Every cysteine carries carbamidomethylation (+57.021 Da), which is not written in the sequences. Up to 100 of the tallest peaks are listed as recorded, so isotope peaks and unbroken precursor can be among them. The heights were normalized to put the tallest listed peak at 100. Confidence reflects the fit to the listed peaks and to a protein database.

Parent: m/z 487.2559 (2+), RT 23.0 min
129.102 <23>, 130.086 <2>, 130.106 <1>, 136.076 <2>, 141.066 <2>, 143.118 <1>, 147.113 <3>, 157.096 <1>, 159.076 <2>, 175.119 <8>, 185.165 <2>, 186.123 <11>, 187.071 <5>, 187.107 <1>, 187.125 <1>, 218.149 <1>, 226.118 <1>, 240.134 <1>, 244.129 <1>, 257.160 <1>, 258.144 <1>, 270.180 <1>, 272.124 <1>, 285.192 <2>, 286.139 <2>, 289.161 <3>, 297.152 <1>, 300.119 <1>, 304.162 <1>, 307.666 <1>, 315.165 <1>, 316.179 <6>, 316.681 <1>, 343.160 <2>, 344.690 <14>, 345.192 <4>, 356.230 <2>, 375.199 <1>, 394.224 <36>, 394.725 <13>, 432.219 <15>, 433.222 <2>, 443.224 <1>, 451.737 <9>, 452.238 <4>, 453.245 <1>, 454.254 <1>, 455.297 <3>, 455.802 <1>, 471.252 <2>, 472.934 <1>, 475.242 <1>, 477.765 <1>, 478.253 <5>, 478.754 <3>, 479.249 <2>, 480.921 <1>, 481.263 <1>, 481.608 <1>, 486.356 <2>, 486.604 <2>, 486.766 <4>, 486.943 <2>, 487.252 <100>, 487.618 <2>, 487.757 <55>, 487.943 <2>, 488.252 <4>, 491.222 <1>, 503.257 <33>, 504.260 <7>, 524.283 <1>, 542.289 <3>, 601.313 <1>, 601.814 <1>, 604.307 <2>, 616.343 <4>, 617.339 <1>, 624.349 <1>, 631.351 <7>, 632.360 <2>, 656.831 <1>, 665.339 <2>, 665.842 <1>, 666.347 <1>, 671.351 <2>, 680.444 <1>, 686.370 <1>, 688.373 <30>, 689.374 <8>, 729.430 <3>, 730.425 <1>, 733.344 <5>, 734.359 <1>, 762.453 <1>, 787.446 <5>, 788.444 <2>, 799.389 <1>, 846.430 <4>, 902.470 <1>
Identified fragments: 129.102 VG-CO internal, 130.106 VG-CO internal isotope, 157.096 VG internal, 159.076 a(2), 175.119 y(1), 186.123 GK internal, 187.071 b(2), 187.125 GK internal isotope, 257.160 GKA internal, 258.144 a(3), 272.124 DVG internal, 285.192 VGK internal, 286.139 b(3), 304.162 y(2), 307.666 y(6)-NH3(2+), 315.165 a(4), 316.179 y(6)(2+), 316.681 y(6)(2+) isotope, 343.160 b(4), 344.690 y(7)(2+), 345.192 y(7)(2+) isotope, 356.230 VGKA internal, 375.199 y(3), 394.224 y(8)(2+), 394.725 y(8)(2+) isotope, 432.219 y(4), 433.222 y(4) isotope, 443.224 y(9)-NH3(2+), 451.737 y(9)(2+), 452.238 y(9)(2+) isotope, 471.252 b(5), 478.253 precursor-H2O(2+), 478.754 precursor-H2O(2+) isotope, 487.252 precursor(2+), 487.757 precursor(2+) isotope, 503.257 y(5), 504.260 y(5) isotope, 524.283 b(6)-H2O, 542.289 b(6), 631.351 y(6), 632.360 y(6) isotope, 671.351 y(7)-NH3, 688.373 y(7), 689.374 y(7) isotope, 787.446 y(8), 788.444 y(8) isotope, 799.389 b(9), 902.470 y(9)
Match: ADVGKAGAER
Posterior probability: 0.99
Modified residues: none
Elemental formula: C39H68N14O15
Monoisotopic mass: 972.4989 Da
Matched intensity: 83%
Cleavages seen: 9 of 9
Protein match: ADP/ATP translocase 2 (SLC25A5, P05141)
Species: Homo sapiens
Measured neutral mass: 972.497 Da
Residues the ladder does not order: none

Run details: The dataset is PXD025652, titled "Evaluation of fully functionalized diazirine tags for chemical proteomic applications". The sample was taken from Homo sapiens. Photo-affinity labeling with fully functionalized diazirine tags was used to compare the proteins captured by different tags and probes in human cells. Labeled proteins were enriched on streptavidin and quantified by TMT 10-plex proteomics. Protease used: trypsin. Spectra were acquired by HCD fragmentation; the instrument was Orbitrap Fusion Lumos.